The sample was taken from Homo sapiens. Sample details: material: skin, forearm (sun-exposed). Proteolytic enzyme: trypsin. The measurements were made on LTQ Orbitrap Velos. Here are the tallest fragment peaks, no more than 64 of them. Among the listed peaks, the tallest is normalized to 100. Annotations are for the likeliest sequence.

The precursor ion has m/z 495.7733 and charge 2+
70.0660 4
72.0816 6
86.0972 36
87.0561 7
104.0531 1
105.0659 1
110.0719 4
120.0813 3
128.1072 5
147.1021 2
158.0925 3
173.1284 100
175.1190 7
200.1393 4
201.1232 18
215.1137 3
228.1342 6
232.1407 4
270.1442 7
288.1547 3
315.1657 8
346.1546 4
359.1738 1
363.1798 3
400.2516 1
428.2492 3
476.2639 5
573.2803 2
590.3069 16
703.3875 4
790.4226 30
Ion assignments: 175.1190 y1 +R, 232.1407 y2 +G, 363.1798 y3 +M, 476.2639 y4 +L, 590.3069 y5 +N, 703.3875 y6 +I, 790.4226 y7 +S, 201.1232 b2 +SI, 288.1547 b3 +S, 158.0925 y1-NH3, 215.1137 y2-NH3, 346.1546 y3-NH3, 573.2803 y5-NH3, 270.1442 b3-H2O, 173.1284 a2, 200.1393 internal-IN-CO, 228.1342 internal-IN, 315.1657 internal-SIN, 359.1738 internal-NLM, 428.2492 internal-ISIN, 86.0972 L/I immonium, 87.0561 N immonium, 104.0531 M immonium
Interpretation: SISINLMGR
Confidence: 0.99
Other contenders: n/a
Mods: none
Calculated mass: 989.5328 Da
Precursor error: -0.8 ppm
Bonds covered: 7 of 8
Protein: Keratin, type II cytoskeletal 1b (KRT77, Q7Z794)
Species: Homo sapiens
Order not shown by the fragments: S1-I2